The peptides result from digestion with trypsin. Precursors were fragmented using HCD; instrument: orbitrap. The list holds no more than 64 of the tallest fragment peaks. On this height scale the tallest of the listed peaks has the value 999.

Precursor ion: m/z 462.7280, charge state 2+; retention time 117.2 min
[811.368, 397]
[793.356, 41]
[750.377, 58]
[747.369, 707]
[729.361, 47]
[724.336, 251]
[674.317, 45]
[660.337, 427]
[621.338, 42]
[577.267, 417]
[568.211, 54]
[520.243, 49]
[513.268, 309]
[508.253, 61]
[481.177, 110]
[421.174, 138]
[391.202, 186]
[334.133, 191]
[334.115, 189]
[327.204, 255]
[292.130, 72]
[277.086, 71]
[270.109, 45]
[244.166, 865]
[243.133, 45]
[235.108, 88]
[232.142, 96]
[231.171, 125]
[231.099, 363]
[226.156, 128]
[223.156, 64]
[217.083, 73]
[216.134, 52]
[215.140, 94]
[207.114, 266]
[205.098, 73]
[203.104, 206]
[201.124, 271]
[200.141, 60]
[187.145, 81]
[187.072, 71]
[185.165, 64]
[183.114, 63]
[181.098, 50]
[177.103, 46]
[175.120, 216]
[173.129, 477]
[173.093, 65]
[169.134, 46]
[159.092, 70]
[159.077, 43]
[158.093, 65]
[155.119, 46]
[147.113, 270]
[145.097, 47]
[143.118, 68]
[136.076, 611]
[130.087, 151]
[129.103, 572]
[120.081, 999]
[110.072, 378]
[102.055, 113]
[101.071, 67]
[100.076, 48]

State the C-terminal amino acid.
Lysine, written K.

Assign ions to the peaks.
y1 = 147.113, y2 = 244.166, y3 = 391.202, y4 = 520.243, y5 = 577.267, y6 = 724.336, y7 = 811.368, b2 = 201.124, y1-H2O = 129.103, y1-NH3 = 130.087, y2-H2O = 226.156, y3-CH4SO = 327.204, y5-CH4SO = 513.268, y6-CH4SO = 660.337, y7-CH4SO = 747.369, y7-H2O = 793.356, b2-H2O = 183.114, a2 = 173.129, int SFG = 292.130, int SFGE = 421.174, int FGEM[Oxidation] = 481.177, imm(E) = 102.055, imm(F) = 120.081

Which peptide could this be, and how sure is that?
ISFGEM[Oxidation]PK, 0.99

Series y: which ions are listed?
y1, y2, y3, y4, y5, y6 and y7.

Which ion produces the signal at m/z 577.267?
m/z 577.267 is labelled y5, which refers to the last 5 residues (GEMPK), charge 1+.